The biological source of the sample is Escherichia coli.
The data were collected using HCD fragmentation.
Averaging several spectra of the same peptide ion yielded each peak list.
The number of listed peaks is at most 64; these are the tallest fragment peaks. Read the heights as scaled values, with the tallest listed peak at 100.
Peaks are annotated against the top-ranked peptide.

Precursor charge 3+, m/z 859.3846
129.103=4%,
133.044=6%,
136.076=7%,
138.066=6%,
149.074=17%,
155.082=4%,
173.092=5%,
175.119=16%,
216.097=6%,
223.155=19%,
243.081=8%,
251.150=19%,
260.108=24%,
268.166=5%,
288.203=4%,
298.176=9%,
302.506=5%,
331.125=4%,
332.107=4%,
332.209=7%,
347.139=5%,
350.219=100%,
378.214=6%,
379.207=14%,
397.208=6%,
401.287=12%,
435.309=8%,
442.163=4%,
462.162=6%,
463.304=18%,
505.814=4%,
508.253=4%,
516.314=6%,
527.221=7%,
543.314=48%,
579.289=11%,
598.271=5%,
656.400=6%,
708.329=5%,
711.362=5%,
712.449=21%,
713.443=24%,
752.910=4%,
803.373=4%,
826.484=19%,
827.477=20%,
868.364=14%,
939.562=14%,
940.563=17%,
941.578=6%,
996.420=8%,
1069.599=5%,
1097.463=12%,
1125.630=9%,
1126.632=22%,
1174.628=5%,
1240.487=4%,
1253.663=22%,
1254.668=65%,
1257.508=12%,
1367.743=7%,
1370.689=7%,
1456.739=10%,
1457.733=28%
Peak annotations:
ion	m/z
C(cam) immonium	133.044
Y immonium	136.076
b2-H2O	155.082
b2	173.092
y1	175.119
b3-H2O	268.166
y3	379.207
b4-H2O	397.208
y4	508.253
y5	579.289
y6	708.329
y7	868.364
y8	996.420
y9	1097.463
y10-NH3	1240.487
y10	1257.508
Ranked matches:
1. TALEGLYQSGDALC[Carbamidomethyl]TQC[Carbamidomethyl]EAEGFR: 90%
Modifications: carbamidomethylation on C14 and carbamidomethylation on C17 | Molecular formula: C107H166N30O40S2 | Calculated mass: 2575.1319 Da | Share of listed intensity explained: 16% | Bonds covered: 10 of 22 | From protein: Aminopeptidase N (pepN, P04825) | Position in protein: 104-126 | Organism: Escherichia coli | Order not shown by the fragments: T1-A2, L3-L13, G21-F22